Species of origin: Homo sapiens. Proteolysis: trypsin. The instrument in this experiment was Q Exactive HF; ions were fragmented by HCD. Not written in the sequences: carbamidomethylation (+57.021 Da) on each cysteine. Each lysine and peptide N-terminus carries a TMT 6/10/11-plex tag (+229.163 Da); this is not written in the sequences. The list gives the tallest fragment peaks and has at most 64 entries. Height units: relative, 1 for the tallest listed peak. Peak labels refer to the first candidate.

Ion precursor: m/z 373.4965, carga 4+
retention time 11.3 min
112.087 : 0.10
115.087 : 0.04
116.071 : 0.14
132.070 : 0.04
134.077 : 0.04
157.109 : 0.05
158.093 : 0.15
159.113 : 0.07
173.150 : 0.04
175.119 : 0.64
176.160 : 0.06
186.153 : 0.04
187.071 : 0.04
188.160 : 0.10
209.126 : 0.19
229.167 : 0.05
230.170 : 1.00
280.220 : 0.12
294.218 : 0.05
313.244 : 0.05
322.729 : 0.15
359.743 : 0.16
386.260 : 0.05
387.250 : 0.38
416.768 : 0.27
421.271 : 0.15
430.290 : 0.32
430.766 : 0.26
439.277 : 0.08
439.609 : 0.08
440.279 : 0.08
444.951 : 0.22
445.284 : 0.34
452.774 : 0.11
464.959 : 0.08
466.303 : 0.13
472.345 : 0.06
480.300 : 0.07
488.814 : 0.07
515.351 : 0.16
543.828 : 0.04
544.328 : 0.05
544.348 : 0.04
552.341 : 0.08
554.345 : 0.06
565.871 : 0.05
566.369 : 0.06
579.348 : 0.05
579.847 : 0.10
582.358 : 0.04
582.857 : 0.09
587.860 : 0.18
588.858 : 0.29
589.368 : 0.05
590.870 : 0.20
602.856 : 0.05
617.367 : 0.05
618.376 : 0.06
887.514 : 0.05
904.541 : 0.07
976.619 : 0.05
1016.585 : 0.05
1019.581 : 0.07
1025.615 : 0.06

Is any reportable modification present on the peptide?
No modification to report.

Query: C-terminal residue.
Arginine, written R.

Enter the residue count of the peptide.
Its length is 7 residues.

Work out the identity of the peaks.
y1 at 175.119, y4++ at 359.743, y6 at 904.541, y6++ at 452.774, b1++ at 294.218, b2++ at 322.729, b3++ at 387.250, b4++ at 430.766, b5++ at 480.300, y1-H2O at 157.109, y1-NH3 at 158.093, y2-NH3 at 515.351, y6-NH3 at 887.514, imm R-NH3 at 112.087, tag ion at 230.170

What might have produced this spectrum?
1) KGESVKR [secure]

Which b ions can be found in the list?
b1, b2, b3, b4 and b5.